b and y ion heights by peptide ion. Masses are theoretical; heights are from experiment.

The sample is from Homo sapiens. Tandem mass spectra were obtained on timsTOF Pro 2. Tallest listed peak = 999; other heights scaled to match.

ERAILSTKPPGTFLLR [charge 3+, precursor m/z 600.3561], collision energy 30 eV
(292.18 250) "b(5)^2+"
(357.19 234) "b(3)"
(450.27 394) "b(8)^2+"
(450.77 999) "y(8)^2+"
(470.27 475) "b(4)"
(498.80 322) "b(9)^2+"
(548.36 143) "y(4)"
(583.36 264) "b(5)"
(608.86 345) "y(11)^2+"
(649.40 133) "y(5)"
(670.39 303) "b(6)"
(706.42 59) "y(6)"
(721.94 286) "y(13)^2+"
(771.44 456) "b(7)"
(803.48 599) "y(7)"
(812.97 290) "b(15)^2+"
(899.53 443) "b(8)"
(900.53 277) "y(8)"
(1028.63 244) "y(9)"

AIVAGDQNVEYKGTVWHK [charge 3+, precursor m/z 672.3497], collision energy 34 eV
(284.17 206) "y(2)"
(284.20 437) "b(3)"
(470.25 662) "y(3)"
(574.30 287) "y(9)^2+"
(670.37 368) "y(5)"
(673.34 612) "b(13)^2+"
(727.39 437) "y(6)"
(744.88 468) "y(12)^2+"
(802.40 425) "y(13)^2+"
(830.91 668) "y(14)^2+"
(855.48 337) "y(7)"
(866.43 680) "y(15)^2+"
(866.44 999) "b(16)^2+"
(915.96 481) "y(16)^2+"
(1018.55 225) "y(8)"
(1147.59 412) "y(9)"

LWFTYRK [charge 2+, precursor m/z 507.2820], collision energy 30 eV
(300.17 316) "b(2)"
(447.24 244) "b(3)"
(466.28 377) "y(3)"
(567.32 361) "y(4)"
(714.39 999) "y(5)"
(900.47 216) "y(6)"

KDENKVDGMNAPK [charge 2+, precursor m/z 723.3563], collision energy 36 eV
(244.17 811) "y(2)"
(315.20 471) "y(3)"
(373.17 631) "b(3)"
(429.25 189) "y(4)"
(487.21 641) "b(4)"
(615.31 999) "b(5)"
(617.31 744) "y(6)"
(714.38 631) "b(6)"
(732.33 565) "y(7)"
(829.41 452) "b(7)"
(831.40 603) "y(8)"
(886.43 396) "b(8)"
(1017.47 320) "b(9)"
(1073.54 575) "y(10)"
(1131.51 452) "b(10)"
(1202.55 509) "b(11)"
(1202.58 85) "y(11)"

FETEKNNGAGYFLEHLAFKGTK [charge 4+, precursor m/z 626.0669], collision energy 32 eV
(277.12 310) "b(2)"
(515.79 455) "y(9)^2+"
(524.74 300) "b(10)^2+"
(645.86 375) "y(11)^2+"
(651.38 200) "y(6)"
(736.35 375) "b(13)^2+"
(749.35 205) "b(6)"
(755.91 999) "y(13)^2+"
(764.47 535) "y(7)"
(901.53 295) "y(8)"
(920.41 270) "b(8)"
(933.98 395) "y(17)^2+"
(991.45 475) "b(9)"
(1048.47 160) "b(10)"
(1143.65 225) "y(10)"
(1290.72 350) "y(11)"

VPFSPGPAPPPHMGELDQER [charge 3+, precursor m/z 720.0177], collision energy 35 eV
(431.23 660) "b(4)"
(432.22 443) "y(3)"
(528.28 452) "b(5)"
(585.30 716) "b(6)"
(591.31 801) "b(12)^2+"
(654.80 792) "y(11)^2+"
(660.33 311) "y(5)"
(703.33 999) "y(12)^2+"
(749.86 650) "b(15)^2+"
(753.39 773) "b(8)"
(787.38 697) "y(14)^2+"
(789.37 679) "y(6)"
(815.89 500) "y(15)^2+"
(846.40 490) "y(7)"
(864.41 697) "y(16)^2+"
(907.93 641) "y(17)^2+"
(977.44 546) "y(8)"
(981.46 546) "y(18)^2+"
(1029.99 386) "y(19)^2+"
(1114.49 377) "y(9)"
(1211.55 254) "y(10)"
(1308.60 254) "y(11)"
(1405.65 94) "y(12)"

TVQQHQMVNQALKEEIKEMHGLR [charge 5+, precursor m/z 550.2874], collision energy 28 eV
(371.69 788) "y(6)^2+"
(427.20 73) "b(7)^2+"
(435.73 779) "y(7)^2+"
(482.28 577) "y(4)"
(492.28 999) "y(8)^2+"
(533.76 699) "b(9)^2+"
(594.30 300) "b(5)"
(613.32 203) "y(5)"
(633.31 73) "b(11)^2+"
(685.37 861) "y(11)^2+"
(722.36 552) "b(6)"
(741.91 617) "y(12)^2+"
(742.37 690) "y(6)"
(777.43 625) "y(13)^2+"
(841.46 552) "y(14)^2+"
(870.46 512) "y(7)"
(898.48 666) "y(15)^2+"
(939.48 755) "b(16)^2+"
(952.47 512) "b(8)"
(1077.56 520) "y(18)^2+"
(1241.63 171) "y(10)"

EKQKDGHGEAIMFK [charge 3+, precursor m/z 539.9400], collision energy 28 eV
(294.18 583) "y(2)"
(386.20 387) "b(3)"
(398.21 161) "y(7)^2+"
(425.22 434) "y(3)"
(495.25 999) "y(9)^2+"
(505.24 630) "b(9)^2+"
(538.31 369) "y(4)"
(552.76 529) "y(10)^2+"
(597.30 839) "b(11)^2+"
(609.34 446) "y(5)"
(616.81 951) "y(11)^2+"
(629.33 232) "b(5)"
(662.82 630) "b(12)^2+"
(680.84 600) "y(12)^2+"
(736.35 880) "b(13)^2+"
(738.39 399) "y(6)"
(795.41 606) "y(7)"
(823.41 131) "b(7)"

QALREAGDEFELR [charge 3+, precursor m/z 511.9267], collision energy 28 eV
(282.66 549) "y(4)^2+"
(288.20 647) "y(2)"
(363.70 830) "b(7)^2+"
(417.25 950) "y(3)"
(468.72 654) "y(8)^2+"
(469.29 352) "b(4)"
(485.73 598) "b(9)^2+"
(564.31 598) "y(4)"
(598.33 394) "b(5)"
(611.30 401) "y(10)^2+"
(667.84 584) "y(11)^2+"
(669.37 570) "b(6)"
(693.36 725) "y(5)"
(703.36 999) "y(12)^2+"
(726.39 457) "b(7)"
(808.38 310) "y(6)"
(841.42 352) "b(8)"
(865.41 478) "y(7)"
(970.46 408) "b(9)"
(1065.48 176) "y(9)"

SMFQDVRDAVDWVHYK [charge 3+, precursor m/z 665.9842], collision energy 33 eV
(310.18 416) "y(2)"
(366.15 276) "b(3)"
(447.24 394) "y(3)"
(546.30 171) "y(4)"
(575.27 105) "b(10)^2+"
(609.23 574) "b(5)"
(644.83 359) "y(10)^2+"
(694.36 727) "y(11)^2+"
(725.82 215) "b(12)^2+"
(732.38 403) "y(5)"
(751.87 500) "y(12)^2+"
(815.90 513) "y(13)^2+"
(843.89 403) "b(14)^2+"
(847.41 237) "y(6)"
(889.44 999) "y(14)^2+"
(925.42 425) "b(15)^2+"
(946.48 272) "y(7)"
(954.96 350) "y(15)^2+"
(1017.52 39) "y(8)"
(1050.47 320) "b(9)"
(1132.54 149) "y(9)"
(1264.56 210) "b(11)"

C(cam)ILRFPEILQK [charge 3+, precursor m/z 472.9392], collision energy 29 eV
(272.16 804) "b(4)^2+"
(274.12 557) "b(2)"
(275.17 416) "y(2)"
(387.21 463) "b(3)"
(388.26 302) "y(3)"
(458.74 449) "b(7)^2+"
(501.34 999) "y(4)"
(515.81 818) "y(8)^2+"
(543.31 503) "b(4)"
(572.35 657) "y(9)^2+"
(628.89 838) "y(10)^2+"
(630.38 228) "y(5)"
(690.38 416) "b(5)"
(727.43 241) "y(6)"
(874.50 369) "y(7)"
(916.47 221) "b(7)"
(1029.56 503) "b(8)"
(1142.64 215) "b(9)"

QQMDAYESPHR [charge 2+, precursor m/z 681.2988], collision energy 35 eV
(257.12 718) "b(2)"
(312.18 895) "y(2)"
(388.16 614) "b(3)"
(409.23 437) "y(3)"
(496.26 666) "y(4)"
(574.23 958) "b(5)"
(625.31 437) "y(5)"
(737.29 843) "b(6)"
(788.37 687) "y(6)"
(859.41 677) "y(7)"
(974.43 198) "y(8)"
(1105.47 999) "y(9)"

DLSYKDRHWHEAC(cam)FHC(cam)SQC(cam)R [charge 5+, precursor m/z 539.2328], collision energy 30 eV
(335.15 781) "y(2)"
(424.17 529) "y(6)^2+"
(463.21 814) "y(3)"
(497.70 621) "y(7)^2+"
(550.24 495) "y(4)"
(577.72 999) "y(8)^2+"
(613.24 781) "y(9)^2+"
(669.82 697) "b(10)^2+"
(677.76 604) "y(10)^2+"
(710.27 688) "y(5)"
(734.34 269) "b(11)^2+"
(746.29 655) "y(11)^2+"
(847.33 487) "y(6)"
(907.86 437) "y(13)^2+"
(994.40 361) "y(7)"
(1154.43 579) "y(8)"
(1225.47 386) "y(9)"
(1354.51 512) "y(10)"